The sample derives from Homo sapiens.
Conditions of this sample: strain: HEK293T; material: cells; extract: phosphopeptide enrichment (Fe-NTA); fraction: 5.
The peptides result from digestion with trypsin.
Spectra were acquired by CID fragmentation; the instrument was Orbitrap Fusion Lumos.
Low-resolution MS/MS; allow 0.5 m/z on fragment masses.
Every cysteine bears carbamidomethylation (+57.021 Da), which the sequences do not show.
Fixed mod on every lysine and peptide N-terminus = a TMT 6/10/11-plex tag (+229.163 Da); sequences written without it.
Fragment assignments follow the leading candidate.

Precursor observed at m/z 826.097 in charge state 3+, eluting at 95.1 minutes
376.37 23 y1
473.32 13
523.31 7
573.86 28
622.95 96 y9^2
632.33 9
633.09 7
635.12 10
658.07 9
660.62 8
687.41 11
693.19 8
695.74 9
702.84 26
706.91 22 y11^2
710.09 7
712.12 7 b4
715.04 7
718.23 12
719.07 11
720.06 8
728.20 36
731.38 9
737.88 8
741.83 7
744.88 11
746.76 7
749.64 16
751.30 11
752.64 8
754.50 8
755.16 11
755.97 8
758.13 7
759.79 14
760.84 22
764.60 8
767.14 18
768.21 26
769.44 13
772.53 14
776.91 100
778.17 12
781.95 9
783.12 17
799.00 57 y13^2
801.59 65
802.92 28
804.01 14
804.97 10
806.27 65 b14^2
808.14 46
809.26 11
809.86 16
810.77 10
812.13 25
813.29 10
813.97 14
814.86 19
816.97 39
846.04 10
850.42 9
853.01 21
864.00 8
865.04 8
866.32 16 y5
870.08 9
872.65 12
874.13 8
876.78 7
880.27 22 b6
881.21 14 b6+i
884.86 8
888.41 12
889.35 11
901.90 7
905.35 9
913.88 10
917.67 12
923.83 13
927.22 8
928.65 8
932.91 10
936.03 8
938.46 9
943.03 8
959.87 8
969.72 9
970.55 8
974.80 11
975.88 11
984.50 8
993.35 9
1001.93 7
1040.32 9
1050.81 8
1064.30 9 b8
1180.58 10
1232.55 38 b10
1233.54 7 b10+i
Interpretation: M[Oxidation]AS[Phospho]PPAPSPAPPAIS[Phospho]PIIK
Match probability: 90%
Also possible: M[Oxidation]ASPPAPS[Phospho]PAPPAIS[Phospho]PIIK (10%)
Modifications: oxidation on M1, phosphorylation on S3 and phosphorylation on S15
Calculated mass: 2475.2655 Da
Source protein: Cdc42 effector protein 1 (CDC42EP1, Q00587)
Neutral mass: 2475.269 Da